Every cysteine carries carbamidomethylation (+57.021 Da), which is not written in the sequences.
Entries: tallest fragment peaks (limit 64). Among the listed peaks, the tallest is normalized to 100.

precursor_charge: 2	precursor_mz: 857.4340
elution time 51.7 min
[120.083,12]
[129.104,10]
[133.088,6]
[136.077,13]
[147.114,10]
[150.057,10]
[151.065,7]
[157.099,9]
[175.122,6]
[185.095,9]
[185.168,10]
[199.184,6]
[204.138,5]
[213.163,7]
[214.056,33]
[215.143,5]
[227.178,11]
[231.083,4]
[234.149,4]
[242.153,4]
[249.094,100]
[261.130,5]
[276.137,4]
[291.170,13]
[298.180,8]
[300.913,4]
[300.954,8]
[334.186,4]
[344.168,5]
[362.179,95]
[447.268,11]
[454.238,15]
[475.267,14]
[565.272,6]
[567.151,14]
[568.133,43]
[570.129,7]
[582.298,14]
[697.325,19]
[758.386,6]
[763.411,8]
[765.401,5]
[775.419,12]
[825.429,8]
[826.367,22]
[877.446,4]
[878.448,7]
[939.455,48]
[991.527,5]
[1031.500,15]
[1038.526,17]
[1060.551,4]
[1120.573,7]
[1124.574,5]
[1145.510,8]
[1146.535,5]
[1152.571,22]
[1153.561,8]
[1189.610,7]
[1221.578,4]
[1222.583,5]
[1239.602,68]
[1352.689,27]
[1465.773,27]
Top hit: TM[+15.9949]LLSNVLEDQYGSK
Reliability: very high
Elemental formula: C73H120N18O27S
Calculated mass: 1712.8291 Da
Explained intensity: 71%
Cleavages seen: 13 of 14
Order taken from the database: T1-M2
Fragment ions: 147.114 [y1] | 234.149 [y2] | 291.170 [y3] | 454.238 [y4] | 582.298 [y5] | 697.325 [y6] | 826.367 [y7] | 939.455 [y8] | 1038.526 [y9] | 1152.571 [y10] | 1239.602 [y11] | 1352.689 [y12] | 1465.773 [y13] | 249.094 [b2] | 362.179 [b3] | 475.267 [b4] | 775.419 [b7] | 129.104 [y1-H2O] | 565.272 [y5-NH3] | 1222.583 [y11-NH3] | 185.095 [b2-CH4SO] | 231.083 [b2-H2O] | 298.180 [b3-CH4SO] | 344.168 [b3-H2O] | 758.386 [b7-NH3] | 334.186 [a3] | 447.268 [a4] | 825.429 [parent-CH4SO(2+)] | 185.168 [VL-CO internal] | 199.184 [LL-CO internal] | 213.163 [VL internal] | 227.178 [LL internal] | 261.130 [M[+15.9949]L internal] | 136.077 [imm(Y)]

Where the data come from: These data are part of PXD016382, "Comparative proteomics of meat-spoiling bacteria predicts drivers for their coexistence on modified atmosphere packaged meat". Sample conditions: material: bacterial cells; medium: meat simulation medium; time: exponential growth phase. The protease used was trypsin. Acquired on Q Exactive HF-X with HCD.